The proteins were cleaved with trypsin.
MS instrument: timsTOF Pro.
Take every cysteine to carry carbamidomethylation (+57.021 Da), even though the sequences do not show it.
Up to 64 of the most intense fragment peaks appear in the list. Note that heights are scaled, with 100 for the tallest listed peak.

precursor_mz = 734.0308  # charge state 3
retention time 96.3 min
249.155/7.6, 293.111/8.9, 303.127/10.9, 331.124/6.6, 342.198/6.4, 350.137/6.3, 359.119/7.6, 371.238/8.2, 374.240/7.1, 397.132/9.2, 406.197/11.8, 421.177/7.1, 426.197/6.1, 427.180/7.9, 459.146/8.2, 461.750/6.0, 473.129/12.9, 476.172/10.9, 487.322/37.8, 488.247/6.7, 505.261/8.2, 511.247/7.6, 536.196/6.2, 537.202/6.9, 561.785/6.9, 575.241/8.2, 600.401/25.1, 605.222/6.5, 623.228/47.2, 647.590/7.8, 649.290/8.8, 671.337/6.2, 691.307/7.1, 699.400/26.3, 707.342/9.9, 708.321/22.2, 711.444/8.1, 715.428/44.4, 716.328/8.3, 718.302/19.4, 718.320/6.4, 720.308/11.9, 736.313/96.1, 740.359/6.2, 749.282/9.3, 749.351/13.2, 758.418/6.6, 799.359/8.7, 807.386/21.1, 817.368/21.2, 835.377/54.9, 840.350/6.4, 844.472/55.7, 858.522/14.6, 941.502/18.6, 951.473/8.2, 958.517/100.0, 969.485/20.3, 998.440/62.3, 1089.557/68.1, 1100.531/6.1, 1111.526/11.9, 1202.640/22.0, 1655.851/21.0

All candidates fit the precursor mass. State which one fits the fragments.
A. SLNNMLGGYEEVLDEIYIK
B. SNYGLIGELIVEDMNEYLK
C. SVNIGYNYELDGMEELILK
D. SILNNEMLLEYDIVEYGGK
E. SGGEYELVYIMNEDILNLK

Option E. Count the b and y ions that match: 0 for A, 0 for B, 0 for C, 1 for D and 14 for E.

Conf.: 0.99
Peak assignments:
958.517: y8
736.313: b7
1089.557: y9
998.440: b9
844.472: y7
835.377: b8
623.228: b6
715.428: y6
487.322: y4
600.401: y5
708.321: a7
1202.640: y10
817.368: b8-H2O
807.386: a8
718.302: b7-H2O
941.502: y8-NH3
1111.526: b10
406.197: YEL internal
303.127: a4
476.172: b5-H2O
293.111: EY internal
505.261: YELV internal
359.119: NED internal
374.240: y3
331.124: b4
605.222: b6-H2O